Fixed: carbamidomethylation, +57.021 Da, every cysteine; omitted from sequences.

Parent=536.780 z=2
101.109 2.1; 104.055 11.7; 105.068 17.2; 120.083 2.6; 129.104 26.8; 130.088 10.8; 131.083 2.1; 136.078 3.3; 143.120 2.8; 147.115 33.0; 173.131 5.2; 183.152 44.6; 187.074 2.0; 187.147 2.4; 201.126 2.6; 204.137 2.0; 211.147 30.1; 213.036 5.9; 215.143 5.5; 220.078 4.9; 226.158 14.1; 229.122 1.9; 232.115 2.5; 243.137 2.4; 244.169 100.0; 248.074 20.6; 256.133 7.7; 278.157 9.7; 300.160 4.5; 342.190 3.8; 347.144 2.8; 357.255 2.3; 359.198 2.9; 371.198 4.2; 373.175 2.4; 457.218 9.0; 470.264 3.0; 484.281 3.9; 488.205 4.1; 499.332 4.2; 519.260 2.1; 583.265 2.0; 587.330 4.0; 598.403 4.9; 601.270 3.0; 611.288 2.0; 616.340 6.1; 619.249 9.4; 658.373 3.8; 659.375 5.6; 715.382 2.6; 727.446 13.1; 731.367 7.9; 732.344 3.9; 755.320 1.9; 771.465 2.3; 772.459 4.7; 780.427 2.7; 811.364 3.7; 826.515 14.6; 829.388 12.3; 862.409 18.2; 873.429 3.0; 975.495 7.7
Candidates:
- PLMDGSIDPK: very high, 99%
Mods: none; Molecular formula: C46H77N11O16S; Cleavages seen: 8 of 9; Taxon: Brochothrix thermosphacta; Neutral mass: 1071.545 Da; Specificity: one end was not made by the enzyme; Residues the ladder does not order: G5-S6
What each peak is:
| m/z | ion |
|---|---|
| 101.11 | immonium K |
| 104.06 | immonium M |
| 129.10 | y1-H2O |
| 130.09 | y1-NH3 |
| 147.12 | y1 |
| 173.13 | SI-CO internal |
| 183.15 | a2 |
| 201.13 | SI internal |
| 211.15 | b2 |
| 226.16 | y2-H2O |
| 229.12 | ID internal |
| 244.17 | y2 |
| 300.16 | y6-NH3++ |
| 342.19 | b3 |
| 359.20 | y3 |
| 373.18 | DGSI internal |
| 457.22 | b4 |
| 583.27 | b6-H2O |
| 601.27 | b6 |
| 616.34 | y6 |
| 731.37 | y7 |
| 829.39 | b8 |
| 862.41 | y8 |
| 975.50 | y9 |

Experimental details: Sample details: material: bacterial cells; medium: meat simulation medium; time: exponential growth phase. The protease here was trypsin. The fragmentation method was HCD, and the measurements were made on Q Exactive HF-X.